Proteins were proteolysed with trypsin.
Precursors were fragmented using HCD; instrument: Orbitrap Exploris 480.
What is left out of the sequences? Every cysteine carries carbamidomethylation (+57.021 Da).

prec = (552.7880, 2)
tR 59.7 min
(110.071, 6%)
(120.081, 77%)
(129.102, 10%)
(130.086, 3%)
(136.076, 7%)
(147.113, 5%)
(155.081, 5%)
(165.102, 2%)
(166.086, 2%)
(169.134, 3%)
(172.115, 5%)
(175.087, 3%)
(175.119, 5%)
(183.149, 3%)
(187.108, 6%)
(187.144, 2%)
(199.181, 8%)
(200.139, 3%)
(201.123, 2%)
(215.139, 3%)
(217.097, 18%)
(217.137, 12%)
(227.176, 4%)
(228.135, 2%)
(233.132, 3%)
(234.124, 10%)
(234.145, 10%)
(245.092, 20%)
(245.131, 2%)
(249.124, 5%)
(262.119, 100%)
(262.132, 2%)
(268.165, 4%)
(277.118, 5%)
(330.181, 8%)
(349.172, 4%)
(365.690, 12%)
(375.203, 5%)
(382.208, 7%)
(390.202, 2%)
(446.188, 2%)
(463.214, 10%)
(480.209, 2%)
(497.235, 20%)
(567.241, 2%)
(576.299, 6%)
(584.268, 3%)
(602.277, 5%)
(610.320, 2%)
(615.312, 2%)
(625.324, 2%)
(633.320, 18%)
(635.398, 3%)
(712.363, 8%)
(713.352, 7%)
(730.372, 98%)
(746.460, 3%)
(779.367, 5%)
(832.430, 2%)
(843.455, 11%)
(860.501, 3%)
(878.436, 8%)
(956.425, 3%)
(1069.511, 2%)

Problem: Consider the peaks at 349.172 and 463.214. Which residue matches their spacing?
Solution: Spacing 114.042 -> asparagine (N), residue mass 114.043.

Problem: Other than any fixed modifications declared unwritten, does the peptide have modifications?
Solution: No modifications to list.

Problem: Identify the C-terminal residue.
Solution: Lysine (K)

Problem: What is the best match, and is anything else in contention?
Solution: FNLPGLNDSK 99%

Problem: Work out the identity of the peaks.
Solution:
| m/z | ion |
|---|---|
| 262.119 | b2 |
| 730.372 | y7 |
| 120.081 | F immonium |
| 497.235 | int PGLND |
| 245.092 | b2-NH3 |
| 633.320 | y6 |
| 365.690 | y7++ |
| 843.455 | y8 |
| 234.124 | a2 |
| 129.102 | y1-H2O |
| 463.214 | y4 |
| 234.145 | y2 |
| 712.363 | y7-H2O |
| 713.352 | y7-NH3 |
| 382.208 | int NLPG |
| 576.299 | y5 |
| 147.113 | y1 |
| 155.081 | int PG |
| 375.203 | b3 |
| 349.172 | y3 |
| 268.165 | int LPG |
| 130.086 | y1-NH3 |
| 200.139 | int NL-CO |
| 584.268 | int PGLNDS |
| 228.135 | int NL |
| 446.188 | y4-NH3 |
| 615.312 | y6-H2O |

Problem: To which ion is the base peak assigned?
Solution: The ion observed at m/z 262.119 is b2. It represents the first 2 residues (FN), charge 1+.

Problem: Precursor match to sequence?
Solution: The theoretical value, m/z 552.7878, yields a relative error of +0.3 ppm.

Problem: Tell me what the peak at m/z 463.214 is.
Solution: The peak at m/z 463.214 is the ion y4, which here means the last 4 residues (NDSK), charge 1+.

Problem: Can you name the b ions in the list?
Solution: b2 and b3.